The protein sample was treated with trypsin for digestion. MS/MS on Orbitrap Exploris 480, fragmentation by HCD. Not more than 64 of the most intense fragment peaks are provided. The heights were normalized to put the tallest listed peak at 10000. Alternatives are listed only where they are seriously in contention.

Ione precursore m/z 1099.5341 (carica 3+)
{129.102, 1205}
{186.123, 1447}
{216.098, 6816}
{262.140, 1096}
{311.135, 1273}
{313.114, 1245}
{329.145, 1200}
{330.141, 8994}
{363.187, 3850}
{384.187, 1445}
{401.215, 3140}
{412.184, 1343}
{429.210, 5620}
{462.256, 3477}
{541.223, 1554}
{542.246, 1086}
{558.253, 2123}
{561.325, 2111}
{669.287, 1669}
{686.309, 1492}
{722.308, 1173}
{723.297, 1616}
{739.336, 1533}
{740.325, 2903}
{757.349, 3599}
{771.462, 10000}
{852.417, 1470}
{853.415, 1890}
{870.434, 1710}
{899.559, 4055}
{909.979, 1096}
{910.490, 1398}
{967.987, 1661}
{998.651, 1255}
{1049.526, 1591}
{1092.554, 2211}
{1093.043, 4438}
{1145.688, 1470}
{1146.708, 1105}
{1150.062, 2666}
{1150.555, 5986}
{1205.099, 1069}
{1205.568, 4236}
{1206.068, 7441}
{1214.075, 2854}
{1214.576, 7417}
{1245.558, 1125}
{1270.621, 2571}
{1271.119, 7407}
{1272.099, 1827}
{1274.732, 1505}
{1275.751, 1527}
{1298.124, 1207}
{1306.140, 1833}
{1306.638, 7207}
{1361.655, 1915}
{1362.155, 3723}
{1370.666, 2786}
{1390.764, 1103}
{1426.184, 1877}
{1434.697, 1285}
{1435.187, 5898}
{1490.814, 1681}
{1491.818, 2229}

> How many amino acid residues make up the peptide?
29 residues long.

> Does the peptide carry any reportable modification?
No, none.

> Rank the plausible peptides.
TNNVEQAIQDSYDNDVTDEFVKPIVVTDK
How sure: confident, 99%

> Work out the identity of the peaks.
{"129.102": "y1-H2O", "216.098": "b2", "262.140": "y2", "311.135": "int. EQA-H2O", "313.114": "b3-NH3", "329.145": "int. EQA", "330.141": "b3", "363.187": "y3", "401.215": "a4", "412.184": "b4-NH3", "429.210": "b4", "462.256": "y4", "541.223": "b5-NH3", "558.253": "b5", "561.325": "y5", "669.287": "b6-NH3", "686.309": "b6", "739.336": "b7-H2O", "740.325": "b7-NH3", "757.349": "b7", "771.462": "y7", "852.417": "b8-H2O", "853.415": "b8-NH3", "870.434": "b8", "899.559": "y8", "909.979": "y16++", "1145.688": "y10", "1150.062": "y20++", "1150.555": "y20++ isotope", "1205.568": "y21-NH3++", "1206.068": "y21-NH3++ isotope", "1214.075": "y21++", "1214.576": "y21++ isotope", "1270.621": "y22++", "1271.119": "y22++ isotope", "1274.732": "y11", "1306.140": "y23++", "1361.655": "y24-NH3++", "1362.155": "y24-NH3++ isotope", "1426.184": "y25-NH3++", "1434.697": "y25++", "1490.814": "y13", "1491.818": "y13 isotope"}

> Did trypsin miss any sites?
Missed sites: 0.

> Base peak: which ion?
It is y7 at m/z 771.462: the last 7 residues (PIVVTDK), charge 1+.